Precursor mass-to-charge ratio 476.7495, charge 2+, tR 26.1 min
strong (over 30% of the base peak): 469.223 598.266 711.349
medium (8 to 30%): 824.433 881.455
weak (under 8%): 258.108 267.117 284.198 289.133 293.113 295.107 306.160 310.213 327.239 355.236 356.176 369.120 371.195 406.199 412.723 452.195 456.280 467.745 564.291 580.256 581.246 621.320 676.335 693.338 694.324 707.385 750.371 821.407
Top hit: AGLLEYMR 99%
Elemental formula: C42H69N11O12S
Error: -0.4 ppm
Matched intensity: 94%
Protein match: UTP--glucose-1-phosphate uridylyltransferase (galU, Q1DCE1)
Residues: 285-292
Residues whose order the peaks leave open: M7-R8
Annotation: {"284.20": "int(GLL)", "289.13": "y(2)-NH3+", "293.11": "int(EY)", "306.16": "y(2)+", "327.24": "a(4)+", "355.24": "b(4)+", "356.18": "y(5)++", "406.20": "int(LEY)", "412.72": "y(6)++", "452.20": "y(3)-NH3+", "467.75": "precursor-H2O++", "469.22": "y(3)+", "580.26": "y(4)-H2O+", "598.27": "y(4)+", "693.34": "y(5)-H2O+", "694.32": "y(5)-NH3+", "711.35": "y(5)+", "824.43": "y(6)+", "881.46": "y(7)+"}

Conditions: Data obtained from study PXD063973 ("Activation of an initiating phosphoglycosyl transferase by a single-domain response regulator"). The origin of the sample is Myxococcus xanthus DK 1622. Sample details: strain: DK1622 background; material: cells. Proteolysis was carried out with trypsin. Note that the data were acquired on Orbitrap Exploris 480 with HCD fragmentation.